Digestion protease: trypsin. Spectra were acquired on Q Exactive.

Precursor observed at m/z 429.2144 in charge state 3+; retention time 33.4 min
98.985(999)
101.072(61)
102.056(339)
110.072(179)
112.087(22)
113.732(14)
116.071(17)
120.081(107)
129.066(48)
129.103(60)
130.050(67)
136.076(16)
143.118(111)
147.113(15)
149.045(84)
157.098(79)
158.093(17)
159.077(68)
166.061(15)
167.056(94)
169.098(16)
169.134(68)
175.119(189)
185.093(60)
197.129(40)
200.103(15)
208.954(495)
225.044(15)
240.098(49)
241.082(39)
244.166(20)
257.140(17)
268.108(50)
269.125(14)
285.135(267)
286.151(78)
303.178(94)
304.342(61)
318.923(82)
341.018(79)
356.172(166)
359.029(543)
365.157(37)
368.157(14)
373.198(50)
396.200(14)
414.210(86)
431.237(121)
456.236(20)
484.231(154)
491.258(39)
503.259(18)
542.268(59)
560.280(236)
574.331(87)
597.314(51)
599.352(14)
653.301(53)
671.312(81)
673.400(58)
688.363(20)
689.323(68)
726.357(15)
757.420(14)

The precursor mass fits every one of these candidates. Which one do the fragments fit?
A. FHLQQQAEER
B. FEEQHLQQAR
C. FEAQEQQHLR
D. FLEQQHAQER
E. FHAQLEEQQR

E (FHAQLEEQQR).

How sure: very high
Identified fragments: [(101.07, "immonium Q"), (102.06, "immonium E"), (110.07, "immonium H"), (112.09, "immonium R-NH3"), (120.08, "immonium F"), (158.09, "y1-NH3"), (175.12, "y1"), (257.14, "a2"), (285.14, "b2"), (286.15, "y2-NH3"), (303.18, "y2"), (356.17, "b3"), (414.21, "y3-NH3"), (431.24, "y3"), (456.24, "a4"), (484.23, "b4"), (542.27, "y4-H2O"), (560.28, "y4"), (597.31, "b5"), (671.31, "y5-H2O"), (689.32, "y5"), (726.36, "b6")]